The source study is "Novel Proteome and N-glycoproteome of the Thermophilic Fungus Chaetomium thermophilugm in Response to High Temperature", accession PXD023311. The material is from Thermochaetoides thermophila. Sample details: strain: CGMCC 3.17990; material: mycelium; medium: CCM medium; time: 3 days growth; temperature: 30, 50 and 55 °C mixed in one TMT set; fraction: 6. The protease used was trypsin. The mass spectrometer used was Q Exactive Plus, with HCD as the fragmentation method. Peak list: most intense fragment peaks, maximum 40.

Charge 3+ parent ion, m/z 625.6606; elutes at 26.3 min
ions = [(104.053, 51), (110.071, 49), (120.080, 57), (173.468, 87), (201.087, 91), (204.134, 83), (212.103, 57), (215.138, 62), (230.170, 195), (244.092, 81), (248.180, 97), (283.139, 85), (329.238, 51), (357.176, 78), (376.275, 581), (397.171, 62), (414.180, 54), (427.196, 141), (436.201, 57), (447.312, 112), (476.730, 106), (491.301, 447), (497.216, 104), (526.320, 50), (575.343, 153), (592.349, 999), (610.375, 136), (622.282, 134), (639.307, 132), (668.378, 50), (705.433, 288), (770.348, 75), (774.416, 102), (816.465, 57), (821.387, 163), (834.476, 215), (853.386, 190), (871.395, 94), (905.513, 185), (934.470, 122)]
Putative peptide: QDLPNAMTVAEITDK(tmt)
Match probability: 99%
Modifications: a TMT 6/10/11-plex tag on K15
Molecular formula: C77[13C]4H136N19[15N]O28S
Theoretical neutral mass: 1873.9658 Da
Mass error: -3.1 ppm
Share of listed intensity explained: 70%
Bond coverage: 11 of 14
Source protein: ADP-ribosylation factor (CTHT_0058060, G0SCQ5)
Precursor neutral mass: 1873.960 Da
Order taken from the database: Q1-D2, P4-A6
Assigned peaks: imm M = 104.053, internal AE = 201.087, internal PN = 212.103, internal IT = 215.138, cleaved tag = 230.170, b2 = 244.092, internal PNA = 283.139, b3 = 357.176, y1 = 376.275, internal PNAM = 414.180, y2 = 491.301, y3 = 592.349, b6-NH3 = 622.282, b6 = 639.307, y4 = 705.433, b7 = 770.348, y5-H2O = 816.465, y5 = 834.476, b8-H2O = 853.386, b8 = 871.395, y6 = 905.513